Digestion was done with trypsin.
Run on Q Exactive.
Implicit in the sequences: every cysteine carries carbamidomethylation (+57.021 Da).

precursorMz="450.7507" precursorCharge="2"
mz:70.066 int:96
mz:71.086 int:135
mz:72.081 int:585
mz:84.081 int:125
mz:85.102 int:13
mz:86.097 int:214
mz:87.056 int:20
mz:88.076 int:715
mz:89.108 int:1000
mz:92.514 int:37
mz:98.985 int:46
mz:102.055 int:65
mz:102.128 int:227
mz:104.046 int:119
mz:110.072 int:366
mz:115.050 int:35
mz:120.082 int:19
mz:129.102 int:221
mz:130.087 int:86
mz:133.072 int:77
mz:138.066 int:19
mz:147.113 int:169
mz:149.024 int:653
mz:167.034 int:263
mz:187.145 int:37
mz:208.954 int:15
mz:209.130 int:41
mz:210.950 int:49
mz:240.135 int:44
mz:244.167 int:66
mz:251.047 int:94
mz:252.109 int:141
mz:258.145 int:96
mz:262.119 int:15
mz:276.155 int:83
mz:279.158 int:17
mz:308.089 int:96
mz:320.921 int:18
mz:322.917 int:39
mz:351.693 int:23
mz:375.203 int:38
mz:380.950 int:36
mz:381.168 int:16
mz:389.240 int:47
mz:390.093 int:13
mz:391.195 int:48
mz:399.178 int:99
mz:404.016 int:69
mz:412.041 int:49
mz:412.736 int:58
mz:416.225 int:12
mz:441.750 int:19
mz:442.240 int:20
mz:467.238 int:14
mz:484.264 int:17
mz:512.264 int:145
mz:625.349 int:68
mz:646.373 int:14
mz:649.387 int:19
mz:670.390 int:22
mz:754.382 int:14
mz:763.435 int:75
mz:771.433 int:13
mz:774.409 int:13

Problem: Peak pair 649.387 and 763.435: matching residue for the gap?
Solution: Observed 114.048, residue mass 114.043, matched to asparagine (N).

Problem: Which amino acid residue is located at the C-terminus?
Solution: Lysine, K.

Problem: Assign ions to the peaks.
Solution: 147.113 (y1 +K), 276.155 (y2 +E), 389.240 (y3 +I), 649.387 (y5 +FI), 763.435 (y6 +N), 252.109 (b2 +HN), 399.178 (b3 +F), 512.264 (b4 +I), 625.349 (b5 +I), 754.382 (b6 +E), 129.102 (y1-H2O), 130.087 (y1-NH3), 258.145 (y2-H2O), 381.168 (b3-H2O), 484.264 (a4), 441.750 (parent-H2O++), 442.240 (parent-NH3++), 375.203 (internal NFI), 84.081 (imm(K-NH3)), 86.097 (imm(L/I)), 87.056 (imm(N)), 102.055 (imm(E)), 110.072 (imm(H)), 120.082 (imm(F))

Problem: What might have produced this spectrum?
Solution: HNFIIEK
Probability correct: 0.99
Also possible: none

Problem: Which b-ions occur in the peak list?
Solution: b2, b3, b4, b5 and b6.

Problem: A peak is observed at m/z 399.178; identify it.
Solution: Identity of m/z 399.178: b3 - the first 3 residues (HNF), charge 1+.